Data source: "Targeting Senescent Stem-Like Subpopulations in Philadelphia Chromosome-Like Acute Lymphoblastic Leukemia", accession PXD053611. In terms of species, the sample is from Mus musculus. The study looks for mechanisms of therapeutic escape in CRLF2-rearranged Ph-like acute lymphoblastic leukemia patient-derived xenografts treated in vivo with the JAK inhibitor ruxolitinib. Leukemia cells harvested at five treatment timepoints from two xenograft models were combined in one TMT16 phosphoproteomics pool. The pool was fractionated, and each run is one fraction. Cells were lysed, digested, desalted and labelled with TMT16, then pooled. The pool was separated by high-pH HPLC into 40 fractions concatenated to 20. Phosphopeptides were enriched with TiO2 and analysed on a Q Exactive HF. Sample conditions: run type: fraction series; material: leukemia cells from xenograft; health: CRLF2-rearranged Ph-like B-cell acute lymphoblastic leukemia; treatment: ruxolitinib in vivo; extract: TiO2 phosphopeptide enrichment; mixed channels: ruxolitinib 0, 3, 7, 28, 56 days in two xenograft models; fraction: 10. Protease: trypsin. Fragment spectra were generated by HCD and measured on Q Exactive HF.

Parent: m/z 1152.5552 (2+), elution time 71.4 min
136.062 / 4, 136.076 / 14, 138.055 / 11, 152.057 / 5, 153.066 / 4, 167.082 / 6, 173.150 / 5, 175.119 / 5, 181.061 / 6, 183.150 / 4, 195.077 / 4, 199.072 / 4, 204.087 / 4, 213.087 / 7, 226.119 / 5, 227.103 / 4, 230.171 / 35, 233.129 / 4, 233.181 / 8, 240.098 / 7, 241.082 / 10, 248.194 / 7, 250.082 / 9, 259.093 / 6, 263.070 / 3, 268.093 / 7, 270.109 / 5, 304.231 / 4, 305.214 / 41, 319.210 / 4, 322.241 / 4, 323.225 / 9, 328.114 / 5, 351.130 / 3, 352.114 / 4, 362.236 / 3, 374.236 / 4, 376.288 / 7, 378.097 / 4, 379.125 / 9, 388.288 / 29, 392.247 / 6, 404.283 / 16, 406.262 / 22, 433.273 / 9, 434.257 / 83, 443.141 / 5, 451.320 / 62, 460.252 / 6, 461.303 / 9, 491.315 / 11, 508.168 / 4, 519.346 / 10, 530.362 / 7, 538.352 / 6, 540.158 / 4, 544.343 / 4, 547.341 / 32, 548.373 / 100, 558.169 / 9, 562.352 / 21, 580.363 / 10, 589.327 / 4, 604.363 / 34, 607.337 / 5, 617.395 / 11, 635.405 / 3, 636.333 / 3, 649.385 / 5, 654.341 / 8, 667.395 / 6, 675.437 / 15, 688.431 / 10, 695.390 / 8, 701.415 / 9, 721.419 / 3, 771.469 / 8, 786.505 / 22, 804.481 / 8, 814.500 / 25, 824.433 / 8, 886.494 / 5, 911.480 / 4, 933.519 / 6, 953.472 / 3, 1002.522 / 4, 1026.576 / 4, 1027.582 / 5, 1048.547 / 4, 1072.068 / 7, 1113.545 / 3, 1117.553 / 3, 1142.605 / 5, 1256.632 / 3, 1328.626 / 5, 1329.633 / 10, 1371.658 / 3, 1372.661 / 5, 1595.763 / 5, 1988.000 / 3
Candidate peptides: {"[TMTpro]-ELGPLPDDDDM[Oxidation]AS[Phospho]PK[TMTpro]": "99%"}
PTMs: a TMTpro tag on the N-terminus, oxidation on M11, phosphorylation on S13 and a TMTpro tag on K15; Chemical formula: C83[13C]14H157N18[15N]4O37PS; Calculated mass: 2303.0889 Da; Precursor error: +3.0 ppm; Explained intensity: 49%; Cleavages seen: 10 of 14; Protein match: Protein polybromo-1 (Pbrm1, Q8BSQ9); Location: 624-638; Organism: Mus musculus; Neutral mass: 2303.096 Da; Residues the ladder does not order: P6-D7, M11-S13
Assignments: 451.320 -> y1; 548.373 -> y2; 434.257 -> b1; 547.341 -> b2; 604.363 -> b3; 701.415 -> b4; 814.500 -> b5; 1026.576 -> b7; 1256.632 -> b9; 1371.658 -> b10; 530.362 -> y2-H2O; 617.395 -> y3-H3PO4; 688.431 -> y4-H3PO4; 406.262 -> a1; 519.346 -> a2; 786.505 -> a5; 328.114 -> PDD internal; 378.097 -> DDM[Oxidation] internal; 443.141 -> PDDD internal; 558.169 -> PDDDD internal; 305.214 -> whole tag; 1027.582 -> b7 iso1; 1372.661 -> b10 iso1